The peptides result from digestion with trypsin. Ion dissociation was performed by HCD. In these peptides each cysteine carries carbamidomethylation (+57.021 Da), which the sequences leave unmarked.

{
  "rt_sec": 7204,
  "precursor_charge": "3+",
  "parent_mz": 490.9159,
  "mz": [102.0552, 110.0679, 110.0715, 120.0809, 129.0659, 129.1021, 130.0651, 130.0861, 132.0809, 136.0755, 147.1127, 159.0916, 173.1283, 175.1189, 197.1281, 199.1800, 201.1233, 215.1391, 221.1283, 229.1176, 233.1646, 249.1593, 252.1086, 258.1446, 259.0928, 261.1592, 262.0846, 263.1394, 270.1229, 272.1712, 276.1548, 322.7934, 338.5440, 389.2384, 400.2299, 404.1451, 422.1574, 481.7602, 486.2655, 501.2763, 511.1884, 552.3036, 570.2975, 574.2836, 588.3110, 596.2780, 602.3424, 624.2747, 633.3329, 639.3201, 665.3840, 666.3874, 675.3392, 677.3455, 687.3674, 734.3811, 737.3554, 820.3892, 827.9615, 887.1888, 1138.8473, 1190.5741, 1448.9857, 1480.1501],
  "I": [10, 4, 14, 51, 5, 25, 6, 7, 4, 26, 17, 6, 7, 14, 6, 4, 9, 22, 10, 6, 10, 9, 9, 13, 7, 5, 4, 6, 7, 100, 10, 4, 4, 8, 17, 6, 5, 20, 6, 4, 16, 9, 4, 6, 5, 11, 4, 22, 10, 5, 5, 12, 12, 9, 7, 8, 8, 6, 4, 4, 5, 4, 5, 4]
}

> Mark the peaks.
mz,ion
175.1189,y1 +R
272.1712,y2 +P
486.2655,y4 +VD
633.3329,y5 +F
734.3811,y6 +T
252.1086,b2 +HN
511.1884,b5 +SDG
624.2747,b6 +I
737.3554,b7 +I
820.3892,b8-H2O
596.2780,a6
110.0715,immonium H
120.0809,immonium F

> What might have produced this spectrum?
HNSDGIITFVDPR (0.99)

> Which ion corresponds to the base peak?
The ion y2 accounts for m/z 272.1712: the last 2 residues (PR), charge 1+.

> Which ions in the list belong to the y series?
y1, y2, y4, y5 and y6.

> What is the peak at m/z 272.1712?
For m/z 272.1712, the assignment is y2: the last 2 residues (PR), charge 1+.

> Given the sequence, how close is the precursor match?
The error is -0.3 ppm relative to the theoretical m/z of 490.9160.